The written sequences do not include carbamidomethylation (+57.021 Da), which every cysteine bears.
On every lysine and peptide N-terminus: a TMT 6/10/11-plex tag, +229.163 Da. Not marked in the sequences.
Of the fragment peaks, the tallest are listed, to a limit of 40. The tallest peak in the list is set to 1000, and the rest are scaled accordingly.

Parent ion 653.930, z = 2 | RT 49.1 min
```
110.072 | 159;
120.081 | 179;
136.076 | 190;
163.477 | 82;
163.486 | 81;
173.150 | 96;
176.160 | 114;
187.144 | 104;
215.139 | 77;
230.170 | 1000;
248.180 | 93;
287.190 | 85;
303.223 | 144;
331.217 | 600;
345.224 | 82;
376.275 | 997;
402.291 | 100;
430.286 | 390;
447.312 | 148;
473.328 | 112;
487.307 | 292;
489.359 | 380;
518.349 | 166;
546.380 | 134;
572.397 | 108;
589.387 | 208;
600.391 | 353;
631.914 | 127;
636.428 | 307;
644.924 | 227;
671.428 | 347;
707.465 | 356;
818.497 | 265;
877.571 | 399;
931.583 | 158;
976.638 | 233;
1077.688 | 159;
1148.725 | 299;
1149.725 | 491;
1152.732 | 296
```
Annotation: 120.081: Imm-F, 230.170: intact tag, 303.223: a1, 331.217: b1, 376.275: y1, 402.291: a2, 430.286: b2, 487.307: b3, 489.359: y2, 572.397: a4, 600.391: b4, 636.428: y3, 644.924: parent-H2O^2+, 671.428: b5, 707.465: y4, 818.497: b6, 877.571: y6, 931.583: b7, 976.638: y7
Peptide matches: {"TVGLAFLK": "almost certain"}
Modified residues: only the fixed ones; Monoisotopic mass: 1305.8426 Da; Share of listed intensity explained: 67%; Cleavages seen: 7 of 7; Precursor neutral mass: 1305.845 Da

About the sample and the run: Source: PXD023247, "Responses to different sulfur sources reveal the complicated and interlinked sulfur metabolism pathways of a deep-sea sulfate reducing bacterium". Sample: Oceanidesulfovibrio marinus. Conditions of this sample: run type: fraction series; strain: CS1; material: cells. The protease used was trypsin. Data were collected with HCD fragmentation on Q Exactive Plus.